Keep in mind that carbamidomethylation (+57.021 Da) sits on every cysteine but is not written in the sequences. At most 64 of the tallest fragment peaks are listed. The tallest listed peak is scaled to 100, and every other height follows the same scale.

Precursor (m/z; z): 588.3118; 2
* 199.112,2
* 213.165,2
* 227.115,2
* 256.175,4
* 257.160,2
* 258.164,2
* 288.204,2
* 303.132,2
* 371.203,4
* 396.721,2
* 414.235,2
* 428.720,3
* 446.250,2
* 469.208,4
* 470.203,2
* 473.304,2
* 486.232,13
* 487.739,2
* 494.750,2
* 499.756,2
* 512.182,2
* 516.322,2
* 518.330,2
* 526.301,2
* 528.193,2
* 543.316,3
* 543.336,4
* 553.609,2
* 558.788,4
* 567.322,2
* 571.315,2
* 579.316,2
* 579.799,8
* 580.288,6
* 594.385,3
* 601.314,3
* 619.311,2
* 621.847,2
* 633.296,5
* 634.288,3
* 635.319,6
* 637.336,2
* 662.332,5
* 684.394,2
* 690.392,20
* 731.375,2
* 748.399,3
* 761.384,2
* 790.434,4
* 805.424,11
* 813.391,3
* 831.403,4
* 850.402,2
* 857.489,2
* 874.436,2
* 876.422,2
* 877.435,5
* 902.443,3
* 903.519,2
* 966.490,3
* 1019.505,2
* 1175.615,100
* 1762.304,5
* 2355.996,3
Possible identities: {"RVN[Deamidated]DFPTAVR": "99%"}
Formula: C51H82N16O16 | Theoretical neutral mass: 1174.6095 Da | Share of listed intensity explained: 61% | Bonds covered: 7 of 9 | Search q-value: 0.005 | Taxon: Schizosaccharomyces pombe | Neutral mass: 1174.609 Da
Peak labels:
- b2, 256.175
- y2-NH3, 257.160
- b3, 371.203
- b4-NH3, 469.208
- b4, 486.232
- y5-NH3, 526.301
- y5, 543.316
- precursor-H2O^2, 579.316
- precursor-NH3^2, 579.799
- b5, 633.296
- y6, 690.392
- y7, 805.424
- b7-H2O, 813.391
- b7, 831.403
- a8, 874.436
- b8, 902.443
- y9, 1019.505
- precursor, 1175.615

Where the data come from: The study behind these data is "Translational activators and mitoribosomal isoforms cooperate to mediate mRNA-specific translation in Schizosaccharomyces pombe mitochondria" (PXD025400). The sample material stems from Schizosaccharomyces pombe 927. The sample: material: mitochondria; extract: anti-cMyc immunoprecipitate. Protein cleavage by trypsin. Data acquired on timsTOF Pro.